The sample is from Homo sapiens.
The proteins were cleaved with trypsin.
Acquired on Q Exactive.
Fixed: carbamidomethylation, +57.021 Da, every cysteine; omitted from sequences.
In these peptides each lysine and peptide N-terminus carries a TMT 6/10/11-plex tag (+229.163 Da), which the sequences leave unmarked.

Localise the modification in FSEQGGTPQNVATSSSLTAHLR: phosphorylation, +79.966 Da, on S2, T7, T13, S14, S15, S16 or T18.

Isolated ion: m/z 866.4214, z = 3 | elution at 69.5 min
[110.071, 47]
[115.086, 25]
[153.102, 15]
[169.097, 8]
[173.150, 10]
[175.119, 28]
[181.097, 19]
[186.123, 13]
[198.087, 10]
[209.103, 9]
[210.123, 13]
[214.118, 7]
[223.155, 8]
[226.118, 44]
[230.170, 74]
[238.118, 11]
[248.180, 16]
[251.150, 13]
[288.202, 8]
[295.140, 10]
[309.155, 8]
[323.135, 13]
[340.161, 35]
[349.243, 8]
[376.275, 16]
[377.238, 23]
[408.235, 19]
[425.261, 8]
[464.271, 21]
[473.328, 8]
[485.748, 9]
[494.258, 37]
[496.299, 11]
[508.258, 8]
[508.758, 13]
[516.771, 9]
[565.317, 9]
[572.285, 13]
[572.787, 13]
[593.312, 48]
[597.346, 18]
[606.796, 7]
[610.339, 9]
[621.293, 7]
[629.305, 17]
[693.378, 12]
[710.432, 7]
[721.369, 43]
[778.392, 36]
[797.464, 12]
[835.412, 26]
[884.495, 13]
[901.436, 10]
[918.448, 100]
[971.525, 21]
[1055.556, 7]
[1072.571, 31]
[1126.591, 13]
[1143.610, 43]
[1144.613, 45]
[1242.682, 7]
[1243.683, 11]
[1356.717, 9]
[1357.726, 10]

The modification is on T7: FSEQGGT(ph)PQNVATSSSLTAHLR. ion(s): b(3) at 593.312, b(4) at 721.369 and b(5) at 778.392 | fits: T7 | does not fit: S2. Agreement with y(10) at 1072.571, y(11) at 1143.610 and y(13) at 1356.717 is found for T7 but not for T13. The ion evidence from y(9) at 971.525, y(10) at 1072.571 and y(11) at 1143.610 matches a modified T7 and not a modification on S14.

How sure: confident
Fragment matches: y(1) (175.119); y(2) (288.202); y(3) (425.261); y(4) (496.299); y(5) (597.346); y(6) (710.432); y(7) (797.464); y(8) (884.495); y(9) (971.525); y(10) (1072.571); y(11) (1143.610); y(12) (1242.682); y(13) (1356.717); b(1) (377.238); b(2) (464.271); b(3) (593.312); b(4) (721.369); b(5) (778.392); b(6) (835.412); y(3)-NH3 (408.235); y(10)-NH3 (1055.556); y(11)-NH3 (1126.591); y(17)-H2O(2+) (901.436); b(7)-H3PO4 (918.448); a(1) (349.243); a(3) (565.317); a(4) (693.378); internal NV-CO (186.123); internal AH (209.103); internal NV (214.118); internal HL-CO (223.155); internal PQ (226.118); internal HL (251.150); internal PQN (340.161); Imm-H (110.071); cleaved tag (230.170); y(11) isotope (1144.613); y(13) isotope (1357.726)